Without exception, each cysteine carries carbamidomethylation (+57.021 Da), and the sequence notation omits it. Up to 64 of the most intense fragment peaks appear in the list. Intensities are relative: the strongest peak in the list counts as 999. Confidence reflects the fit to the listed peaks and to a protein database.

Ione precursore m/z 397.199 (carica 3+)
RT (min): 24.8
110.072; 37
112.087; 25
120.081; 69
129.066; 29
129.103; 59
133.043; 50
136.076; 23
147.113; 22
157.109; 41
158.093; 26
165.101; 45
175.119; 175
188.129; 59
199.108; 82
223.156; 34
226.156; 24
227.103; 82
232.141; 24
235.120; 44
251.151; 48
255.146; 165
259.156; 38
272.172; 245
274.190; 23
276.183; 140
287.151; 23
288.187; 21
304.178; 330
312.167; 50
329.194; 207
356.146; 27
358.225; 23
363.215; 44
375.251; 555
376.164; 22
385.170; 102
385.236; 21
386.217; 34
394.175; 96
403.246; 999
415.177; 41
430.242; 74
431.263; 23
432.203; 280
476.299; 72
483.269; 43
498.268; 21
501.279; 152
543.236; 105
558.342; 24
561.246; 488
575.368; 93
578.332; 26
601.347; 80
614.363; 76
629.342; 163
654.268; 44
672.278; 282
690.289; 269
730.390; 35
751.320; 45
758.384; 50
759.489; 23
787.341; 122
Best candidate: RFVPEECPR (prob. 99%)
Theoretical neutral mass: 1188.5710 Da | Cleavages seen: 7 of 8 | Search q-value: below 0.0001 | From protein: peptidylprolyl isomerase (Fkbp9, G3HMQ0) | Position in protein: 41-49 | Measured neutral mass: 1188.575 Da
Fragment annotation:
m/z 112.09: immonium R-NH3
m/z 120.08: immonium F
m/z 133.04: immonium C(cam)
m/z 157.11: y1-H2O
m/z 158.09: y1-NH3
m/z 175.12: y1
m/z 199.11: internal PE-CO
m/z 227.10: internal PE
m/z 255.15: y2-NH3
m/z 272.17: y2
m/z 276.18: a2
m/z 287.15: b2-NH3
m/z 304.18: b2
m/z 356.15: internal PEE
m/z 375.25: a3
m/z 385.17: y6-H2O^2
m/z 385.24: b3-H2O
m/z 386.22: b3-NH3
m/z 394.18: y6^2
m/z 403.25: b3
m/z 415.18: y3-NH3
m/z 432.20: y3
m/z 483.27: b4-NH3
m/z 543.24: y4-H2O
m/z 561.25: y4
m/z 601.35: a5
m/z 629.34: b5
m/z 672.28: y5-H2O
m/z 690.29: y5
m/z 730.39: a6
m/z 758.38: b6
m/z 787.34: y6
Probably co-isolated: KPHIVIATPGR/3 at m/z 396.91, with b2 226.16, y2 232.14, y3 329.19, b3 363.22, y4 430.24, b4 476.30, y5 501.28, b5 575.37, y6 614.36, b7 759.49

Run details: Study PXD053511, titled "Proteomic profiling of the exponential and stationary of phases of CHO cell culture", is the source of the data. The sample was prepared from Cricetulus griseus. Conditions of this sample: strain: CHO-K1GS (non-antibody producing); material: cell pellet; medium: CD FortiCHO with 4 mM L-glutamine; treatment: cycloheximide before harvest; dose: 100 µg/ml for 5 min; time: 96 h (exponential phase). The enzyme used for digestion was trypsin. MS2 spectra: HCD, acquired on Orbitrap Eclipse.